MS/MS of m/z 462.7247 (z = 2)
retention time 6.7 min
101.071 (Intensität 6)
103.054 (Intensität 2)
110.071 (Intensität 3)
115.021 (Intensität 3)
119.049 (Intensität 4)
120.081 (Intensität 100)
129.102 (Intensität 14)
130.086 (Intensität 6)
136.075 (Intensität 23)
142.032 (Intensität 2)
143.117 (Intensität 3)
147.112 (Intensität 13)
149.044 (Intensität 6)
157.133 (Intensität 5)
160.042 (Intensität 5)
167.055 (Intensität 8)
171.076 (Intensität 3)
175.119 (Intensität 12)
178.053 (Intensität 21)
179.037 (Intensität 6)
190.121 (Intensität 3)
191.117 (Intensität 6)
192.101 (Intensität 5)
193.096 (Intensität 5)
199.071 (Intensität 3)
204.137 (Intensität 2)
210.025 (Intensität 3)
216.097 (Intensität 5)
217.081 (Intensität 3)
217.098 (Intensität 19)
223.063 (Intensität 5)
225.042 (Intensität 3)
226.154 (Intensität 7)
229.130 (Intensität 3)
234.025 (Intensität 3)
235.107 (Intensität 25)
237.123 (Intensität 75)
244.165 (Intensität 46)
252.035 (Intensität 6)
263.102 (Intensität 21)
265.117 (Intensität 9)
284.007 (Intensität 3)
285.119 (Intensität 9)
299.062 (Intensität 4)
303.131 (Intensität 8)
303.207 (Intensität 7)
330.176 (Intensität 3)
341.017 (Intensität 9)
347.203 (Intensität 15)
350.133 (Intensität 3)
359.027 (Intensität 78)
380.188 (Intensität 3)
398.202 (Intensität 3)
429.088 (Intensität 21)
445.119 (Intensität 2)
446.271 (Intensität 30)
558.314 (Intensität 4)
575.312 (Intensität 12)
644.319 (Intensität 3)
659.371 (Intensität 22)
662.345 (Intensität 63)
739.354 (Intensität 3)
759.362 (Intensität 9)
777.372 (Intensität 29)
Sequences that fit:
#1 FN[+0.9840]SEVTAR, probability 0.99
Molecular formula: C39H61N11O15 | Matched intensity: 39% | Bond coverage: 6 of 7 | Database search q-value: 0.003 | Organism: Dictyostelium discoideum | Precursor neutral mass: 923.435 Da
Annotation:
101.071 (Intensität 6) ?
103.054 (Intensität 2) ?
110.071 (Intensität 3) ?
115.021 (Intensität 3) ?
119.049 (Intensität 4) ?
120.081 (Intensität 100) imm(F)
129.102 (Intensität 14) ?
130.086 (Intensität 6) ?
136.075 (Intensität 23) ?
142.032 (Intensität 2) ?
143.117 (Intensität 3) ?
147.112 (Intensität 13) ?
149.044 (Intensität 6) ?
157.133 (Intensität 5) ?
160.042 (Intensität 5) ?
167.055 (Intensität 8) ?
171.076 (Intensität 3) ?
175.119 (Intensität 12) y1
178.053 (Intensität 21) ?
179.037 (Intensität 6) ?
190.121 (Intensität 3) ?
191.117 (Intensität 6) ?
192.101 (Intensität 5) ?
193.096 (Intensität 5) ?
199.071 (Intensität 3) ?
204.137 (Intensität 2) ?
210.025 (Intensität 3) ?
216.097 (Intensität 5) ?
217.081 (Intensität 3) ?
217.098 (Intensität 19) ?
223.063 (Intensität 5) ?
225.042 (Intensität 3) ?
226.154 (Intensität 7) ?
229.130 (Intensität 3) y2-NH3
234.025 (Intensität 3) ?
235.107 (Intensität 25) a2
237.123 (Intensität 75) ?
244.165 (Intensität 46) ?
252.035 (Intensität 6) ?
263.102 (Intensität 21) b2
265.117 (Intensität 9) ?
284.007 (Intensität 3) ?
285.119 (Intensität 9) ?
299.062 (Intensität 4) ?
303.131 (Intensität 8) ?
303.207 (Intensität 7) ?
330.176 (Intensität 3) y3-NH3
341.017 (Intensität 9) ?
347.203 (Intensität 15) y3
350.133 (Intensität 3) b3
359.027 (Intensität 78) ?
380.188 (Intensität 3) y7-H2O 2+
398.202 (Intensität 3) ?
429.088 (Intensität 21) ?
445.119 (Intensität 2) ?
446.271 (Intensität 30) y4
558.314 (Intensität 4) ?
575.312 (Intensität 12) y5
644.319 (Intensität 3) ?
659.371 (Intensität 22) ?
662.345 (Intensität 63) y6
739.354 (Intensität 3) ?
759.362 (Intensität 9) y7-H2O
777.372 (Intensität 29) y7

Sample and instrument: Species in the dataset: Dictyostelium discoideum and Salmonella enterica subsp. enterica serovar Typhimurium str. 14028S. Sample details: fraction: gel slice 1. Digestion protease: trypsin. Acquisition: HCD on Q Exactive.